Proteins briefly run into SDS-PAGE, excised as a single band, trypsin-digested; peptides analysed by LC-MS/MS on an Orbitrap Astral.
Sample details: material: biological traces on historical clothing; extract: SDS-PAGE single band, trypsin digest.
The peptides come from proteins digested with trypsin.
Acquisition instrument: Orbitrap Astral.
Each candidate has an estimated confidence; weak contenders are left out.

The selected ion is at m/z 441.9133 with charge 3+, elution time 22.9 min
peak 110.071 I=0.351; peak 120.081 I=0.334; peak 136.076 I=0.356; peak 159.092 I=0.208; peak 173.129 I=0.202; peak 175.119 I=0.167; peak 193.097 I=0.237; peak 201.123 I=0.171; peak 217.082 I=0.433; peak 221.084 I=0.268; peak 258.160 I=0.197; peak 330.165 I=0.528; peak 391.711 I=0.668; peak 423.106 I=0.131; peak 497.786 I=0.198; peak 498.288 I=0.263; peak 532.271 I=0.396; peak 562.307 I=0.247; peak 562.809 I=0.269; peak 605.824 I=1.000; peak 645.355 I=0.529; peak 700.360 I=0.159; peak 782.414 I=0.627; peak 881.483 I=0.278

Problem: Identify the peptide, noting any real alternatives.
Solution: ISELVHIEVER (confident)

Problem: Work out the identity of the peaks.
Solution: 110.071 [immonium H], 173.129 [a2], 175.119 [y1], 201.123 [b2], 217.082 [internal-SE], 330.165 [b3], 391.711 [y6^2], 497.786 [y8^2], 532.271 [y4], 562.307 [y9^2], 562.809 [y9^2 M+1], 605.824 [y10^2], 645.355 [y5], 782.414 [y6], 881.483 [y7]

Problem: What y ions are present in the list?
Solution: y1, y4, y5, y6, y7, y8, y9 and y10.

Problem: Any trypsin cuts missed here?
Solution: There are none.

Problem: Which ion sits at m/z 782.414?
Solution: Identity of m/z 782.414: y6 - the last 6 residues (HIEVER), charge 1+.